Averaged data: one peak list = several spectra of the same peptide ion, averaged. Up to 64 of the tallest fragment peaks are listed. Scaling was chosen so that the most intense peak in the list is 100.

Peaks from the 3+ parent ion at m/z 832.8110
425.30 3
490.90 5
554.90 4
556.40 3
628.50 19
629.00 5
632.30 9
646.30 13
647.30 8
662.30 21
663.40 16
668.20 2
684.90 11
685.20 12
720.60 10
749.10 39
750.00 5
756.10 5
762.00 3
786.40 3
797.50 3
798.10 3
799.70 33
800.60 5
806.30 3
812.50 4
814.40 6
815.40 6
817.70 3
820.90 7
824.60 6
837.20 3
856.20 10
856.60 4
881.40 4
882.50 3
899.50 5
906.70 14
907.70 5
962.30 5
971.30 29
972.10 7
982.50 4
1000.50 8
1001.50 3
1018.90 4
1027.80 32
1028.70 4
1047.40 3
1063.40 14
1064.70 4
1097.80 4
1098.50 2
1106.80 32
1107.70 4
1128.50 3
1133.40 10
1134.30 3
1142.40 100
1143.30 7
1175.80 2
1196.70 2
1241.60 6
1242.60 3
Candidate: NVASAIETLTGALFQRPPLISAVK (high, 99%)
Mods: none
Calculated monoisotopic mass: 2495.4112 Da
Bond coverage: 14 of 23
Protein match: H/ACA ribonucleoprotein complex subunit cbf5 (cbf5, O14007)
Position in protein: 143-166
Species: Schizosaccharomyces pombe
Fragment annotation:
y11++	628.50
y12++	684.90
y13++	720.60
y14++	749.10
b8	786.40
y15++	799.70
y8	824.60
y16++	856.20
b9-H2O	881.40
b9-H2O isotope	882.50
b9	899.50
y17++	906.70
y18++	971.30
b10	1000.50
b10 isotope	1001.50
y19++	1027.80
y20++	1063.40
y21++	1106.80
b12	1128.50
y22-H2O++ or y22-NH3++	1133.40
y22++	1142.40
b23++	1175.80
b13	1241.60
b13 isotope	1242.60

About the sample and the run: The sample material stems from Schizosaccharomyces pombe. The fragments were produced by CID. MS2 resolution: low (0.5 m/z tolerance).